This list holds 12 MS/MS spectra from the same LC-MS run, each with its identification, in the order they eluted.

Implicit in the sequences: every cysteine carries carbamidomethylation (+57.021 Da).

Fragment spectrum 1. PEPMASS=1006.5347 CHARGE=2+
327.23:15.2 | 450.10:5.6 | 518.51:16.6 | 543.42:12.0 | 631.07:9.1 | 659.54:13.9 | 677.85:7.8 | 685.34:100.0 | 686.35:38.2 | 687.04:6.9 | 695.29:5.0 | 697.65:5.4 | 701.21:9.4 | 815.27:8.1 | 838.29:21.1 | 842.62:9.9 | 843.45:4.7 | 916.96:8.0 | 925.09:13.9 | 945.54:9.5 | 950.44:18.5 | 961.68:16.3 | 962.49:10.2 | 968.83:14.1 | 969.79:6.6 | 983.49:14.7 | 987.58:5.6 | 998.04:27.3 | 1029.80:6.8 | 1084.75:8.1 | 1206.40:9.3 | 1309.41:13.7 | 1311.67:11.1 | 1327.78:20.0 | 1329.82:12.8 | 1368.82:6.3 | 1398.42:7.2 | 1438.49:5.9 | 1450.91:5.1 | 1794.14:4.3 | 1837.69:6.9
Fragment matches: y5 (543.42), y7 (685.34), y13 (1311.67), y14 (1368.82), b6 (701.21), b9 (987.58), b10 (1084.75), b12 (1327.78), y7 iso1 (686.35)
Top hit: NRELMGATNPKDAAPGTIR
Estimated confidence: 0.90

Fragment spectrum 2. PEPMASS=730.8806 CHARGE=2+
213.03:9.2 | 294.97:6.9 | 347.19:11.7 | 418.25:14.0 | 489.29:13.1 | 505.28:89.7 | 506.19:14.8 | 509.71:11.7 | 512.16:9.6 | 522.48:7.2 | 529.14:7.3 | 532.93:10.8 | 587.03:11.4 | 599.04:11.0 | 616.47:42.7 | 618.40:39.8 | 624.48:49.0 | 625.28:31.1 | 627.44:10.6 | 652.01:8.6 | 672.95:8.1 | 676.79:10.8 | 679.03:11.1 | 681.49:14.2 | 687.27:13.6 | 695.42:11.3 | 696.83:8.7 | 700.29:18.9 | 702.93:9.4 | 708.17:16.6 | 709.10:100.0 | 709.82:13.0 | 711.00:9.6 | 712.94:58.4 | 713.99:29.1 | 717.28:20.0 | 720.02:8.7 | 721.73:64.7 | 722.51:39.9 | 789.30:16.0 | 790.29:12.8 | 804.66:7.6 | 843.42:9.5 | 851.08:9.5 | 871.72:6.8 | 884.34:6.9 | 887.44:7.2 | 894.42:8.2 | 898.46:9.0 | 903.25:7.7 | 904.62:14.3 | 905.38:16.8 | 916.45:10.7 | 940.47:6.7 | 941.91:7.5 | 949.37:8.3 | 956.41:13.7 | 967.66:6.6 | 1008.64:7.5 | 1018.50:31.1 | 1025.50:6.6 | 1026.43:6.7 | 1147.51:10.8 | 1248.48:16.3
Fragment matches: y3 (347.19), y4 (418.25), y5 (505.28), y6 (618.40), y8 (789.30), y9 (904.62), y10 (1018.50), y10²⁺ (509.71), y11 (1147.51), y12 (1248.48), y13²⁺ (681.49), b2 (213.03), b8 (843.42), b9 (956.41), y9-NH3 (887.44), b10-H2O (1025.50), b10-NH3 (1026.43), a5 (529.14), parent-H2O²⁺ (721.73), y5 iso1 (506.19)
Top hit: VLTENDGNISATAR
Estimated confidence: 0.99

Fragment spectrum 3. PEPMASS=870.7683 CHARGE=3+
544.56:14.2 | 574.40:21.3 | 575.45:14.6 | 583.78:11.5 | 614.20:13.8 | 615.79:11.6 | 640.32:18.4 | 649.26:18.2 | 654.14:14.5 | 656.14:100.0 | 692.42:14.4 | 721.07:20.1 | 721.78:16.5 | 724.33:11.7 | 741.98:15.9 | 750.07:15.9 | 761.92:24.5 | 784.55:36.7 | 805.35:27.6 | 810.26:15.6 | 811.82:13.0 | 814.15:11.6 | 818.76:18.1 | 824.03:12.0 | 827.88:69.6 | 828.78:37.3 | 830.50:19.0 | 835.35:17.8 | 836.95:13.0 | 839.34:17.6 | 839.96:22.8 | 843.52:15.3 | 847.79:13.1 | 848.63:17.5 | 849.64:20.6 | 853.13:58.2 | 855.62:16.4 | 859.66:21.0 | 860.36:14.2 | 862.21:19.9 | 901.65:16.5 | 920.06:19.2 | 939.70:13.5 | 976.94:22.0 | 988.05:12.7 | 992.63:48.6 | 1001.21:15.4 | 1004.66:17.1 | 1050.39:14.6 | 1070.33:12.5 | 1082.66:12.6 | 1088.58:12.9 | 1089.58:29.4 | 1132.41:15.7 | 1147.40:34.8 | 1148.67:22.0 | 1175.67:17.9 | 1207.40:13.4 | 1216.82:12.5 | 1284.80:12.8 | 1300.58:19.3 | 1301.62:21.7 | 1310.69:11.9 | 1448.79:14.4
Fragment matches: y6 (721.07), y9 (1050.39), y10 (1147.40), y10²⁺ (574.40), y11 (1310.69), y13²⁺ (761.92), y17²⁺ (992.63), y21³⁺ (827.88), b9 (1088.58), b11 (1300.58)
Top hit: ELQQQGYKLPDYPEEAKTDTEK
Estimated confidence: 0.90

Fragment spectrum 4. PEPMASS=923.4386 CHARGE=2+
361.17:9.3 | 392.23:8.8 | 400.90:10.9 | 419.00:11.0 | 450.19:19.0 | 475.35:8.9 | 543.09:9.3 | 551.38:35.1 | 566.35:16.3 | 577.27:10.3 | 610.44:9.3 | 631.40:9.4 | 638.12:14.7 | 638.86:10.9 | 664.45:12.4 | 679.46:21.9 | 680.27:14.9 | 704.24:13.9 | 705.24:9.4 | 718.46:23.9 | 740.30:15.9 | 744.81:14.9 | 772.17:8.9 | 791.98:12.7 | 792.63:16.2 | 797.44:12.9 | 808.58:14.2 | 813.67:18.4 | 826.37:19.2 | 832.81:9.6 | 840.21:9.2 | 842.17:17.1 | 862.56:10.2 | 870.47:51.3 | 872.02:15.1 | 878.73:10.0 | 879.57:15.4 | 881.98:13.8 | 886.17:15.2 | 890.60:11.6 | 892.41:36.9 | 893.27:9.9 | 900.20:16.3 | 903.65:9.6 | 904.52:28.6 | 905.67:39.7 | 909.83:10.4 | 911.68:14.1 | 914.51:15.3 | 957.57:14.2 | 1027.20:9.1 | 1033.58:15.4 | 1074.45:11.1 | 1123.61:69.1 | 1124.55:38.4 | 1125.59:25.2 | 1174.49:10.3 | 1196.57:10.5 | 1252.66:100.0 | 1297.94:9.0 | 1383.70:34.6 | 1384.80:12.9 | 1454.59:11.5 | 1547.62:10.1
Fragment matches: y4 (450.19), y5 (551.38), y6 (679.46), y7 (792.63), y10 (1123.61), y11 (1252.66), y12 (1383.70), y13 (1454.59), y15²⁺ (813.67), y16²⁺ (842.17), b4 (392.23), y8-NH3 (904.52), b6-NH3 (577.27), a6 (566.35), parent-H2O²⁺ (914.51), y10 iso1 (1124.55), y12 iso1 (1384.80)
Top hit: YGGNAMESDELKTGFAR
Estimated confidence: 0.99

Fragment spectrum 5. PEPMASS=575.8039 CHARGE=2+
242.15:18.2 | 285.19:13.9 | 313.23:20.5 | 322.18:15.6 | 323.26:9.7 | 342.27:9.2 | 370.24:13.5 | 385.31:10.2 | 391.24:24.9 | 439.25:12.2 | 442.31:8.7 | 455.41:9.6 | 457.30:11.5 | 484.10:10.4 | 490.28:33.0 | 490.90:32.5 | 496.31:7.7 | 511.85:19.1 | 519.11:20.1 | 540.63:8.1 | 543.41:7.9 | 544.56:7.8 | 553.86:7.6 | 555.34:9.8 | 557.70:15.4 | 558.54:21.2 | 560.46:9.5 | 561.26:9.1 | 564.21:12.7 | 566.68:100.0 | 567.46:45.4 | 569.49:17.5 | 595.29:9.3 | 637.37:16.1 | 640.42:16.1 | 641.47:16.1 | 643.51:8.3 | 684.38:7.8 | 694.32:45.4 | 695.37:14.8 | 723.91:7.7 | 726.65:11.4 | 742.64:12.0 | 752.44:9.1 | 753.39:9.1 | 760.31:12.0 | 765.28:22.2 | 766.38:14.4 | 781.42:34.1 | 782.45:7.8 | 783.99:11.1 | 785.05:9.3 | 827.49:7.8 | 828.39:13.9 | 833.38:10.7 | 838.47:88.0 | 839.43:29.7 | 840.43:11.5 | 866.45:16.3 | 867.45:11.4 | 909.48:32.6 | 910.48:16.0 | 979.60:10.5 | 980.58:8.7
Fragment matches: y3 (391.24), y4 (490.28), y5 (637.37), y6 (694.32), y7 (781.42), y8 (838.47), y9 (909.48), y9²⁺ (455.41), y10²⁺ (511.85), b3 (242.15), b4 (313.23), b5 (370.24), b6 (457.30), b6-H2O (439.25), b7-H2O (496.31), a4 (285.19), a5 (342.27), parent-H2O²⁺ (566.68), y6 iso1 (695.37), y7 iso1 (782.45), y8 iso1 (839.43), y9 iso1 (910.48)
Top hit: AGLAGSGFVTDR
Estimated confidence: 0.99

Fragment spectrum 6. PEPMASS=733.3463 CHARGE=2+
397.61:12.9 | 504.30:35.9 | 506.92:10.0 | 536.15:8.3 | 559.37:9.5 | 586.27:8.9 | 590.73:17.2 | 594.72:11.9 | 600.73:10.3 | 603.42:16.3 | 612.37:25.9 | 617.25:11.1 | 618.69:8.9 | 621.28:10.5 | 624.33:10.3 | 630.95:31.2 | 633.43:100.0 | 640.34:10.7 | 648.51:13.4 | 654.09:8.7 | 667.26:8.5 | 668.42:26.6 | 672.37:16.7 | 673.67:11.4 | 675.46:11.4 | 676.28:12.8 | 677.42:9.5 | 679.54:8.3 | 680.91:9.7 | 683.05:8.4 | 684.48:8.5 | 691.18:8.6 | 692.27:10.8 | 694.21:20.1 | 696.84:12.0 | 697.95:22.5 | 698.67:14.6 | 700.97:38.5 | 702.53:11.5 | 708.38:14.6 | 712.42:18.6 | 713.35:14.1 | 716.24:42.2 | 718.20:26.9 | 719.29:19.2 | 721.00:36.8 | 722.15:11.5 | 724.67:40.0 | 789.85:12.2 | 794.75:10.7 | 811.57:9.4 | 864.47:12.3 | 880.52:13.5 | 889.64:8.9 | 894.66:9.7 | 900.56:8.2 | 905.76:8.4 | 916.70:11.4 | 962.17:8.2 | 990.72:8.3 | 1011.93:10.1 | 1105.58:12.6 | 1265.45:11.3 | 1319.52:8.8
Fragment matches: y4 (504.30), y5 (633.43), y8 (990.72), y9 (1105.58), y10 (1265.45), y11²⁺ (683.05), y6-H2O (712.42), parent-H2O²⁺ (724.67)
Top hit: TVCDM(+15.99)LPETVER
Estimated confidence: 0.98

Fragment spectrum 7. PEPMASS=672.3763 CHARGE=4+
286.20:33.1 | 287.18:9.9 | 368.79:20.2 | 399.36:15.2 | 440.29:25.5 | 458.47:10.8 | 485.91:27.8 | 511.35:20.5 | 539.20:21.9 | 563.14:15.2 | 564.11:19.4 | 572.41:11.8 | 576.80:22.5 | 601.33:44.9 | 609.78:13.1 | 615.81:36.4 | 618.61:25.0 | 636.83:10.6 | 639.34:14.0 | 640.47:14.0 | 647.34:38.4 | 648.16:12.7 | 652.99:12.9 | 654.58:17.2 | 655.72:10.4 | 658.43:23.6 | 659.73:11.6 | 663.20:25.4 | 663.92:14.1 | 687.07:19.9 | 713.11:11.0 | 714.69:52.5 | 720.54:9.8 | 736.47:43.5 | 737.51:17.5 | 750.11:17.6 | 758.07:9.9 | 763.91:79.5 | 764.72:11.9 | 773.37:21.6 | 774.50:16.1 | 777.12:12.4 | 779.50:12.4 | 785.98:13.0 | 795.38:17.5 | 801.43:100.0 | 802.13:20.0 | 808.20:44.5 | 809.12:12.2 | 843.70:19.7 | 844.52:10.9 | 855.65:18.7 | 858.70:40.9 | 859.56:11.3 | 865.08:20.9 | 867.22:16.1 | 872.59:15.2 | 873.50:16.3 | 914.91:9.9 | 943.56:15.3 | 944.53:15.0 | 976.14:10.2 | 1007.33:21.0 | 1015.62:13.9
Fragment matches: y4 (440.29), y5 (511.35), y6 (639.34), y7 (736.47), y12²⁺ (687.07), y14²⁺ (779.50), y15²⁺ (808.20), y19²⁺ (1007.33), y20³⁺ (714.69), y22³⁺ (801.43), b2 (286.20), b3 (399.36), b17²⁺ (976.14), b15²⁺ or y16-H2O²⁺ (855.65), y7 iso1 (737.51)
Top hit: VWIFKGEVIGGQHEELKPQAPAPR
Estimated confidence: 0.99

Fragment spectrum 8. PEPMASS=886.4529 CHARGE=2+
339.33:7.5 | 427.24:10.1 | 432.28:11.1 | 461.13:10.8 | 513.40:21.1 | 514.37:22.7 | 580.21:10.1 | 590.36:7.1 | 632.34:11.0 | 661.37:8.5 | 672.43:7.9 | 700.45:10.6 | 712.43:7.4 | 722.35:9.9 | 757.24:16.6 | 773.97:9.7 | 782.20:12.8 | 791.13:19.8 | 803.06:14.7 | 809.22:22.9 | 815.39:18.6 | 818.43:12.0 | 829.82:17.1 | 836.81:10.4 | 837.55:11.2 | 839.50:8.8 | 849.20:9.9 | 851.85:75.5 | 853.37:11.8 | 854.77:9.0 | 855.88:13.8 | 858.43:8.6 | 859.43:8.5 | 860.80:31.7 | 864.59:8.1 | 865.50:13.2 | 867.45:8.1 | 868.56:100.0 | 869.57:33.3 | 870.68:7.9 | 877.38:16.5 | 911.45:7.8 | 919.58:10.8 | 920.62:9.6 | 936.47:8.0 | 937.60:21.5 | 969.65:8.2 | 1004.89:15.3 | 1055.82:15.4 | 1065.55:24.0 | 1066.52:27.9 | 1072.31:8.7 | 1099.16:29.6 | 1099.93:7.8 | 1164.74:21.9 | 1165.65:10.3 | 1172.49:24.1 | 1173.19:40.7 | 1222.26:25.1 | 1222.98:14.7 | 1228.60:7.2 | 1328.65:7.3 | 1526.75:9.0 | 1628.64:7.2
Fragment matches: y4 (432.28), y6 (661.37), y8 (936.47), y9 (1065.55), y10 (1164.74), y14²⁺ (836.81), b13 (1526.75), y8-NH3 (919.58), b4-H2O (427.24), b5-H2O (590.36), b7-H2O (818.43), a5 (580.21), parent-H2O²⁺ (877.38), y10 iso1 (1165.65)
Top hit: VSEEYVEQFTKGEVK
Estimated confidence: 0.90

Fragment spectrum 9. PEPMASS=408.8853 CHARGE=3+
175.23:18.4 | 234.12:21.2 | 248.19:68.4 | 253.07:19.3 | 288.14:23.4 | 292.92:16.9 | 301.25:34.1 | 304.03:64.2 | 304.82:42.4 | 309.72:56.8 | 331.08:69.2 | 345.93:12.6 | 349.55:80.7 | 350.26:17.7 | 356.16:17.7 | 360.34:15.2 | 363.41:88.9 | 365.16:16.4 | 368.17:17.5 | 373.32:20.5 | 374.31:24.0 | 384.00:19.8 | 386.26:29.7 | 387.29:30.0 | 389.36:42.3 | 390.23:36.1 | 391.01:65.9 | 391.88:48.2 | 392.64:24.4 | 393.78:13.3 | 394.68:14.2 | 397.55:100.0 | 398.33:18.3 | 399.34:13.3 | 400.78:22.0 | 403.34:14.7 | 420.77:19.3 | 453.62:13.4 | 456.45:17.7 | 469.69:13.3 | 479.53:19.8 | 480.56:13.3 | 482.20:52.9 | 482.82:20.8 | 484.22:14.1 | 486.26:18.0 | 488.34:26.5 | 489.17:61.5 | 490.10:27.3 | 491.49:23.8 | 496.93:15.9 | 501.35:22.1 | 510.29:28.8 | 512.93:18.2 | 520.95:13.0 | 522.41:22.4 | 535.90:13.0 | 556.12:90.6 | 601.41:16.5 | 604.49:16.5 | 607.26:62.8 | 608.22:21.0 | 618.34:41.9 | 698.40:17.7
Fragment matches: y2 (248.19), y4 (510.29), y5 (607.26), y5²⁺ (304.03), y8²⁺ (482.20), y9²⁺ (556.12), b5 (618.34), b5²⁺ (309.72), b8²⁺ (489.17), b4-NH3 (486.26), a2 (234.12), y5 iso1 (608.22)
Top hit: NFKLDPFDTK
Estimated confidence: 0.99

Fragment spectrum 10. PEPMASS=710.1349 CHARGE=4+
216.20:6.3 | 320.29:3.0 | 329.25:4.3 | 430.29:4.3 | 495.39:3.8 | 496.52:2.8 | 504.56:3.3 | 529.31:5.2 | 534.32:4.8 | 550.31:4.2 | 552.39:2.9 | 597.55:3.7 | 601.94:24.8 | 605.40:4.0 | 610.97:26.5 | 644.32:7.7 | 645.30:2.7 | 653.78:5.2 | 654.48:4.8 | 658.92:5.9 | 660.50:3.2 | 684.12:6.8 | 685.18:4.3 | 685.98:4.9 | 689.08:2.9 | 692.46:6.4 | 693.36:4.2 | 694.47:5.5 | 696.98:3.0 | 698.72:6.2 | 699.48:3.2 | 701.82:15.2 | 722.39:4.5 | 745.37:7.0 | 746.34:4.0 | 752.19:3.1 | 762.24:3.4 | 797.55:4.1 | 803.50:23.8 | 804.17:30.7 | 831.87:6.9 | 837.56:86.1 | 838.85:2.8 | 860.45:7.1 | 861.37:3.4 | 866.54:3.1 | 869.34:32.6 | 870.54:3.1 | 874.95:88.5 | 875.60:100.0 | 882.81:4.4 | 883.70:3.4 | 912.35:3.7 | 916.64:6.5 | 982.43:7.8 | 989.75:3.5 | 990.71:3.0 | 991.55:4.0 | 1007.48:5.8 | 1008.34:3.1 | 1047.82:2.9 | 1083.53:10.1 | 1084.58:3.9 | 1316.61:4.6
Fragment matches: y4 (529.31), y5 (644.32), y6 (745.37), y7 (860.45), y8 (1007.48), y11 (1316.61), y21³⁺ (803.50), y22³⁺ (837.56), y23³⁺ (874.95), b2 (216.20), b3 (329.25), b4 (430.29), b16²⁺ (866.54), b18²⁺ (989.75), y5 iso1 (645.30), y6 iso1 (746.34), y7 iso1 (861.37), y8 iso1 (1008.34)
Top hit: SQITPISIPQRKGDPIVFDTDEQPR
Estimated confidence: 0.90

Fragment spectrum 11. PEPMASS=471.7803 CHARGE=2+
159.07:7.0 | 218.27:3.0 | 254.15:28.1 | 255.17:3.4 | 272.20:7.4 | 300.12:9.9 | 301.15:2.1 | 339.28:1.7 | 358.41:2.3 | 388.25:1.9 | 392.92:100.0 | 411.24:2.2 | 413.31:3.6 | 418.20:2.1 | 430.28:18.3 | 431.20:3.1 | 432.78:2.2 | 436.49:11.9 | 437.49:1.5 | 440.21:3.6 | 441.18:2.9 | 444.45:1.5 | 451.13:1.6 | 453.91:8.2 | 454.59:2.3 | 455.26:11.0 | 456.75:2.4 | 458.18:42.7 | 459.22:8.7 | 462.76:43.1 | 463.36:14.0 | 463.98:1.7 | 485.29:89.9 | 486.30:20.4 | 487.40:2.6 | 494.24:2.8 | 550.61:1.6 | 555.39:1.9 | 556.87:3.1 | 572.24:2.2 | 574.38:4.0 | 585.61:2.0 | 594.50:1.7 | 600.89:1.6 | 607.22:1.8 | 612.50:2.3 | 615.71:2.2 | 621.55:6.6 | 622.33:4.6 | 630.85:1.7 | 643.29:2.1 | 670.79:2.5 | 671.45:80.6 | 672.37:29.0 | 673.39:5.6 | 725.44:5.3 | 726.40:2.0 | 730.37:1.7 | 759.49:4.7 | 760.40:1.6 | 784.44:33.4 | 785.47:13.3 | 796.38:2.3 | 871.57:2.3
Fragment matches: y2 (218.27), y5 (485.29), y6 (671.45), y7 (784.44), y7²⁺ (392.92), y8 (871.57), y8²⁺ (436.49), b3 (272.20), b4 (458.18), b7 (725.44), b8 (796.38), b3-H2O (254.15), b4-H2O (440.21), a4 (430.28), parent-H2O²⁺ (462.76), b4 iso1 (459.22), y5 iso1 (486.30), y6 iso1 (672.37), b7 iso1 (726.40), y7 iso1 (785.47)
Top hit: ASLWPGLAK
Estimated confidence: 0.99

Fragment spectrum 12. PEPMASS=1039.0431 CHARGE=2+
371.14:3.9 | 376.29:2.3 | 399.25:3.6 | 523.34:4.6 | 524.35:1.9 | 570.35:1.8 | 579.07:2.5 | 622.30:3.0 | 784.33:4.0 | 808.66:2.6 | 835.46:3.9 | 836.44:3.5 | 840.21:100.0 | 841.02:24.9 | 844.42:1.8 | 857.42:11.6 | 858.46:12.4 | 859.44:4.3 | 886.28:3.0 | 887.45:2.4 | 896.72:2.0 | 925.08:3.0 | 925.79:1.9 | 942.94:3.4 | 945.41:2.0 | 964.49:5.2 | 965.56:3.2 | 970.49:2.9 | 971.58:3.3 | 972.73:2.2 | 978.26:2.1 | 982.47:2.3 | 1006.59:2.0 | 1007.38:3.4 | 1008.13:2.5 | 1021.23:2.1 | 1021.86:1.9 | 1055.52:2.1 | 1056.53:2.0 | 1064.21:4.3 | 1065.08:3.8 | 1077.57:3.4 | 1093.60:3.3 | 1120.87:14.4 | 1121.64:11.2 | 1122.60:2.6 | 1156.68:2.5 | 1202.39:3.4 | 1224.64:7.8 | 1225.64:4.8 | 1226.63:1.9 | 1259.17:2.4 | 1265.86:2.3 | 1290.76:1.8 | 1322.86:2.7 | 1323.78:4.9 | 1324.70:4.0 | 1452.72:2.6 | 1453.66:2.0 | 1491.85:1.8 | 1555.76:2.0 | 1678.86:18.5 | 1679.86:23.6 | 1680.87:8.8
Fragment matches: y4 (376.29), y5 (523.34), y6 (622.30), y9 (964.49), y10 (1077.57), y12 (1323.78), y13 (1452.72), y15 (1678.86), y15²⁺ (840.21), y16²⁺ (896.72), y17²⁺ (925.08), b4 (399.25), b9-H2O (982.47), y5 iso1 (524.35), y9 iso1 (965.56), y12 iso1 (1324.70), y13 iso1 (1453.66), y15 iso1 (1679.86)
Top hit: DLGIPEEVM(+15.99)LENVVFTGAK
Estimated confidence: 0.99

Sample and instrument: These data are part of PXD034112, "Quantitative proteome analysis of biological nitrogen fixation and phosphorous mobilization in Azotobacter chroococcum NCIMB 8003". Sample details: organism: Azotobacter chroococcum; strain: NCIMB 8003; material: cells. The digesting enzyme was trypsin. Fragment spectra were generated by CID and measured on Orbitrap Fusion. Low-resolution MS/MS; allow 0.5 m/z on fragment masses.